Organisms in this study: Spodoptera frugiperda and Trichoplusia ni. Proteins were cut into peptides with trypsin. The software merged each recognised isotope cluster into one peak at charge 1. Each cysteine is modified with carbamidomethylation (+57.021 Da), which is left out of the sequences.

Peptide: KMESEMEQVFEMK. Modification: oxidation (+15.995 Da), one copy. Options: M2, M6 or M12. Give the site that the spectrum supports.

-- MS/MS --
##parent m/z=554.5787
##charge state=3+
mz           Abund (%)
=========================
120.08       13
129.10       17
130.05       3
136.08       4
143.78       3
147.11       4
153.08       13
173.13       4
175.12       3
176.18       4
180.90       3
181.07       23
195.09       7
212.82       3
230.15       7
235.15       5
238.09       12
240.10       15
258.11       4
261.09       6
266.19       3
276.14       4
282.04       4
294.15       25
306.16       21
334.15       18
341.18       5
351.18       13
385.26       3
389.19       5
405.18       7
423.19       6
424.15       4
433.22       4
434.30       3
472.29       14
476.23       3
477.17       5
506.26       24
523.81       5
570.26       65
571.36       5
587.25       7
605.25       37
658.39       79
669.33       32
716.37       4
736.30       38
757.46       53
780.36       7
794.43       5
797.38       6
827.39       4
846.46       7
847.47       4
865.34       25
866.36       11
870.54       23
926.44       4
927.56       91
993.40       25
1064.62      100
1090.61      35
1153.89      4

Modified at M12: KMESEMEQVFEM(ox)K. For y4 at 570.26, y5 at 669.33 and b6 at 736.30, M12 gives a match and placement on M6 gives none. The ions y4 at 570.26, b5 at 605.25 and b6 at 736.30 fit M12 and not M2.

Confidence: confident
Peak labels:
120.08	immonium F
129.10	y1-18
147.11	y1
230.15	y2-64
276.14	y2-18
294.15	y2
389.19	b3
405.18	y3-18
423.19	y3
477.17	internal-MESE
506.26	y4-64
570.26	y4
587.25	b5-18
605.25	b5
669.33	y5
736.30	b6
780.36	y6-17
797.38	y6
865.34	b7
926.44	y7
993.40	b8